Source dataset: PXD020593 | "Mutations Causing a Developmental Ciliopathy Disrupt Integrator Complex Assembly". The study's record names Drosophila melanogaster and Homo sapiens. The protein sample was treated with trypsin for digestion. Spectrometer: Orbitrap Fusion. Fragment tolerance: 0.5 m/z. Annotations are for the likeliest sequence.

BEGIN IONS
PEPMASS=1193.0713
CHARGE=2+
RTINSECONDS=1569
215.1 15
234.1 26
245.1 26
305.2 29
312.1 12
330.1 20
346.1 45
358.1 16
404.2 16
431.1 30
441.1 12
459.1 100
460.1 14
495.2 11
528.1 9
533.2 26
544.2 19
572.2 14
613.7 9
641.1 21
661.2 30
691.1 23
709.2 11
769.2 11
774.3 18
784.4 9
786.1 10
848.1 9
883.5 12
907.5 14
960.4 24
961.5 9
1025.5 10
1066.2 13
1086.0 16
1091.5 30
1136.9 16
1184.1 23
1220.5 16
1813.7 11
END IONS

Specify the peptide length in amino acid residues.
21 residues.

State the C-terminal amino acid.
K, that is, lysine.

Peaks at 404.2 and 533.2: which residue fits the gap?
A residue mass of 129.0, that of glutamate (E), matches the observed gap of 129.0.

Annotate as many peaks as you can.
234.1 = y2 +SK, 305.2 = y3 +A, 404.2 = y4 +V, 533.2 = y5 +E, 661.2 = y6 +K, 774.3 = y7 +L, 960.4 = y9 +GE, 1091.5 = y10 +M, 1220.5 = y11 +E, 1813.7 = y16, 907.5 = y16 2+, 1086.0 = y19 2+ +DEI, 215.1 = b2 +IT, 330.1 = b3 +D, 459.1 = b4 +E, 572.2 = b5 +I, 312.1 = b3-H2O, 441.1 = b4-H2O, 431.1 = a4, 544.2 = a5, 1184.1 = prec-H2O 2+, 460.1 = b4 M+1, 961.5 = y9 M+1

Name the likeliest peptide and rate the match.
ITDEISYEDVEMGELKEVASK
Probability: 99%
Not ruled out: n/a

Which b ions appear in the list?
b2, b3, b4 and b5.

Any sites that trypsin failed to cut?
Count: 1. Location: after K16.